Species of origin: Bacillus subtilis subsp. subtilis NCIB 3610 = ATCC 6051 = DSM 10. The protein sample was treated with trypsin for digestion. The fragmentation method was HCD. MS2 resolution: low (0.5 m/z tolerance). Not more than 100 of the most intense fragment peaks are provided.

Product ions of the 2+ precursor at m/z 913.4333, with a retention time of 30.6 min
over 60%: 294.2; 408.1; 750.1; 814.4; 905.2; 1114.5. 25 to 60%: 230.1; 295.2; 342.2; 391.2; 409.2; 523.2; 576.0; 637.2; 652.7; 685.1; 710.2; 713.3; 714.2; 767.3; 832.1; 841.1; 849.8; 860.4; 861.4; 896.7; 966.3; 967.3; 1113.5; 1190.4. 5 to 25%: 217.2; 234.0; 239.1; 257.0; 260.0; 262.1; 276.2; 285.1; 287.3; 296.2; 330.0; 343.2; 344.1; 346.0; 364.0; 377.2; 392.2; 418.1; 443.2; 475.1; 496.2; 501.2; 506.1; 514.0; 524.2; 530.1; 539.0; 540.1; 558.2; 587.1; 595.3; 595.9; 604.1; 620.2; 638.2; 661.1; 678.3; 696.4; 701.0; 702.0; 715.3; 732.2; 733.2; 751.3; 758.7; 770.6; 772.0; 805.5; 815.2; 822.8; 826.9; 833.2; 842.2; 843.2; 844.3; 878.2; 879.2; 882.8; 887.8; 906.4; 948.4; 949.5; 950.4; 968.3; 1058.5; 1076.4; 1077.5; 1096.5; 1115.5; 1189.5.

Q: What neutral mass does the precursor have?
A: 1824.852 Da, from (m/z − 1.00728) × 2.

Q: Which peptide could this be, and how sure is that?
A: KASMGTHFSELNDNFK (secure, 99%)

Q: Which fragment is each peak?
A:
- 294.2: y2
- 408.1: y3
- 750.1: y6
- 860.4: b8
- 637.2: y5
- 966.3: y8
- 713.3: b7
- 523.2: y4
- 849.8: y15++
- 1113.5: y9
- 558.2: b6-H2O
- 418.1: b4
- 638.2: y5 isotope
- 751.3: y6 isotope
- 948.4: y8-H2O
- 620.2: y5-NH3
- 276.2: y2-H2O
- 1076.4: b10
- 475.1: b5
- 949.5: y8-H2O isotope
- 1189.5: b11

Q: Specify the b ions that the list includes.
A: b4, b5, b7, b8, b10 and b11.